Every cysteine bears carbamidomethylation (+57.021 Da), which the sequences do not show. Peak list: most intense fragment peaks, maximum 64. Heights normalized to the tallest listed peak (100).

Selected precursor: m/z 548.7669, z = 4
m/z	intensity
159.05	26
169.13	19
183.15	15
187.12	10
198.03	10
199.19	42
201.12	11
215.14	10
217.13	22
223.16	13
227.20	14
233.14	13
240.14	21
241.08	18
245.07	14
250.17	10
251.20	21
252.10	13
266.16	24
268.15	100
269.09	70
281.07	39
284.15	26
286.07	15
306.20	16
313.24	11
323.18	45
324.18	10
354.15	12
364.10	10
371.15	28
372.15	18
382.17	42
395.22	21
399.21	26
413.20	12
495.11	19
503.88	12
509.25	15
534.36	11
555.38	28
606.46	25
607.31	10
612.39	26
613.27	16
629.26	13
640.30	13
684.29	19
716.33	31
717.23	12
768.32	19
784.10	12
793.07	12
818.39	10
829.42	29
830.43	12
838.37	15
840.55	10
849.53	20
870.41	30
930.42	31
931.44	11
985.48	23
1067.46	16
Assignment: LLMHLEEMQHTISTDEEK[Label:13C(6)15N(2)]
How sure: 99%
PTMs: a heavy SILAC label on K18 | Molecular formula: C86[13C]6H150N22[15N]2O33S2 | Calculated mass: 2191.0381 Da | Share of listed intensity explained: 27% | Bond coverage: 10 of 17 | Source protein: Rho guanine nucleotide exchange factor 1 (ARHGEF1, Q92888)
Fragment assignments:
199.19 a2+
227.20 b2+
266.16 y2-H2O+
284.15 y2+
395.22 y3-H2O+
413.20 y3+
495.11 b4+
534.36 y9++
629.26 y5+
716.33 y6+
717.23 y6+ isotope
793.07 y13++
829.42 y7+
830.43 y7+ isotope
849.53 y14++
930.42 y8+
931.44 y8+ isotope
1067.46 y9+

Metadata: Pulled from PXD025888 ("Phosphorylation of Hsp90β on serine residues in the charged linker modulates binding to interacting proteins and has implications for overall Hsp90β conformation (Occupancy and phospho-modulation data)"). Origin (species): Homo sapiens. Measured on Orbitrap Fusion. Expect fragment mass errors of up to 0.5 m/z.